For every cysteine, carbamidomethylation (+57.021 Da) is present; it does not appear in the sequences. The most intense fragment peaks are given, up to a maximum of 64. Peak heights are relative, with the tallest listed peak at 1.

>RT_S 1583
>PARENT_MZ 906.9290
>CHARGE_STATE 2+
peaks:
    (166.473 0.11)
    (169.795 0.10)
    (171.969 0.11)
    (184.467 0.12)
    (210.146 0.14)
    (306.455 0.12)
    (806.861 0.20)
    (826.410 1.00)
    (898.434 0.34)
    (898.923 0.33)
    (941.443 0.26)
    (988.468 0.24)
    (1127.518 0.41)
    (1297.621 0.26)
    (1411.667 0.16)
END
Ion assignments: 826.410 y(8), 941.443 y(9), 1127.518 y(10), 1297.621 y(12), 1411.667 y(13)
Shortlist: {"SLNSNGLWDPHGQ[Deamidated]TASK": 0.80, "something else": 0.20}

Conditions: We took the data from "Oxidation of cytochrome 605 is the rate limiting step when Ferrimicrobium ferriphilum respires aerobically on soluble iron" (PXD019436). The sample analysed here came from Ferrimicrobium acidiphilum DSM 19497. Experimental condition: strain: DSM 19497; material: cells. Enzyme: trypsin. Spectra from Orbitrap Fusion, fragmentation method HCD.